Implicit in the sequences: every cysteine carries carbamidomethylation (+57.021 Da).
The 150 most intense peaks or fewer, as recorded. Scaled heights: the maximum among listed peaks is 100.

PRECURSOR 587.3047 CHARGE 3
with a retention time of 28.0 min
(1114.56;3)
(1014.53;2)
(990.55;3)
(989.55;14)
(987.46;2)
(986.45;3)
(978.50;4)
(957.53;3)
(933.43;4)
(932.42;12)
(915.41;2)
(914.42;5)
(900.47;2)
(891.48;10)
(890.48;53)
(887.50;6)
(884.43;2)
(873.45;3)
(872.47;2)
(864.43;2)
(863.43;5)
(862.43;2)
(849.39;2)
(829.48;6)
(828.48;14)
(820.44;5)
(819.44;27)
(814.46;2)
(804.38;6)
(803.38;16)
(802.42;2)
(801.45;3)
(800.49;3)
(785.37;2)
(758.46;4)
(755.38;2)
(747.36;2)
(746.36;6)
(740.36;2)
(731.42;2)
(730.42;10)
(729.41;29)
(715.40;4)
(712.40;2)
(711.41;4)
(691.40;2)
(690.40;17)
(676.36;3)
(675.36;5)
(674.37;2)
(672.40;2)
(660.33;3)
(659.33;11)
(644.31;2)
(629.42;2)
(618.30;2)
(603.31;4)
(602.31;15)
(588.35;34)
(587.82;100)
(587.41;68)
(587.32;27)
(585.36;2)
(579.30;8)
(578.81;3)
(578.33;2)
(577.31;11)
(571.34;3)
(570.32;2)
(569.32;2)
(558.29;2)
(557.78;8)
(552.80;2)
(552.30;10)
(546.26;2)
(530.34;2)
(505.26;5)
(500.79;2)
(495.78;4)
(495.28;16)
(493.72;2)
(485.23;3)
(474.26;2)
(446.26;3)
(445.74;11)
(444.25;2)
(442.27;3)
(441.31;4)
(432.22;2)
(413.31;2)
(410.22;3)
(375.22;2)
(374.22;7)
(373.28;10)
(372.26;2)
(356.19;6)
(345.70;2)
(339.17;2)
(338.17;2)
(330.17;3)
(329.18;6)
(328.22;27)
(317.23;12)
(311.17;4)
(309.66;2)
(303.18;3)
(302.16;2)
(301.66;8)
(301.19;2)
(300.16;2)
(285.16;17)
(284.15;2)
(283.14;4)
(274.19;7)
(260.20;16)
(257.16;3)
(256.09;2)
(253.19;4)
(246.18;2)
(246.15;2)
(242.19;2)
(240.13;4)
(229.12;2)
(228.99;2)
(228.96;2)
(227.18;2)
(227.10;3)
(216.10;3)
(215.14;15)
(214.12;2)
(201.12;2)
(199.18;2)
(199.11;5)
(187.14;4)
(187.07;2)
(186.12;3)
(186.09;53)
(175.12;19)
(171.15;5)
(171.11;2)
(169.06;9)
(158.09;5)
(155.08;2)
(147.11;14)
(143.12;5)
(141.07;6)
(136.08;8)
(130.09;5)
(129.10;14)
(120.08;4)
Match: IK[Methyl]VSE[Methyl]SGVEGSGPMAQR
Conf.: about even, 40%
Competing matches: something unlisted (about even, 60%)
Measured neutral mass: 1758.892 Da
Ions assigned:
y_1-17 158.09
y_1 175.12
y_5^2+ 301.66
y_5^2+ iso1 302.16
y_2 303.18
y_6^2+ 330.17
y_3 374.22
y_3 iso1 375.22
y_4 505.26
b_5 585.36
y_5 602.31
y_5 iso1 603.31
y_6 659.33
y_6 iso1 660.33
b_6 672.40
b_7-18 711.41
b_7 729.41
b_7 iso1 730.42
b_7 iso2 731.42
y_7 746.36
y_7 iso1 747.36
y_8-18 785.37
a_8 800.49
y_8 803.38
y_8 iso1 804.38
b_8 828.48
b_8 iso1 829.48
y_9-18 914.42
y_9 932.42
y_9 iso1 933.43
b_9 957.53

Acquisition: The sample: organism: Metallosphaera javensis and Candidatus Micrarchaeota ARM-1; material: whole cells; treatment: co-culture with symbiont ARM-1. Proteolysis was carried out with trypsin. These are HCD spectra acquired on Orbitrap Exploris 480.